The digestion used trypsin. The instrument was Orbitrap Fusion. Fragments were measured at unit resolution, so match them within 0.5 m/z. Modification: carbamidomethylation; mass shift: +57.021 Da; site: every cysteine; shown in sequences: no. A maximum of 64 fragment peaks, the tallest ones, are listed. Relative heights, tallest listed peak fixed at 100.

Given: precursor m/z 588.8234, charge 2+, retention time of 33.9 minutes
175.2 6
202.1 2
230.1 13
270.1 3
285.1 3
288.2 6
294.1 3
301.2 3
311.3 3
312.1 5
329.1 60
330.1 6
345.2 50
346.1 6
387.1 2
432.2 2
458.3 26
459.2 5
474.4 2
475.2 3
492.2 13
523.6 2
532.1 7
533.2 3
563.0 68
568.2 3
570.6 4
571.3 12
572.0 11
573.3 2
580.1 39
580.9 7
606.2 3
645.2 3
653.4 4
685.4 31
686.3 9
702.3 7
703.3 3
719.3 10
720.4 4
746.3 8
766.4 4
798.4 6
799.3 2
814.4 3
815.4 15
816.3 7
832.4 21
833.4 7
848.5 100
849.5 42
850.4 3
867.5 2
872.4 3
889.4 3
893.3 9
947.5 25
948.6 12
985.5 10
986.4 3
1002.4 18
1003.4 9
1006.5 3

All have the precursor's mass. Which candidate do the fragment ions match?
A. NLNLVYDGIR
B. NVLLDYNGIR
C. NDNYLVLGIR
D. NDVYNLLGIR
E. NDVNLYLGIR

Candidate D.

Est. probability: 99%
Assigned peaks:
175.2: y1
202.1: a2
230.1: b2
270.1: y2-H2O
288.2: y2
301.2: a3
311.3: b3-H2O
312.1: b3-NH3
329.1: b3
345.2: y3
458.3: y4
459.2: y4 M+1
475.2: b4-NH3
492.2: b4
571.3: y5
580.1: p-H2O++
606.2: b5
685.4: y6
686.3: y6 M+1
702.3: b6-NH3
703.3: b6-NH3 M+1
719.3: b6
720.4: b6 M+1
814.4: b7-H2O
815.4: b7-NH3
816.3: b7-NH3 M+1
832.4: b7
833.4: b7 M+1
848.5: y7
849.5: y7 M+1
872.4: b8-NH3
889.4: b8
947.5: y8
948.6: y8 M+1
985.5: b9-NH3
986.4: b9-NH3 M+1
1002.4: b9
1003.4: b9 M+1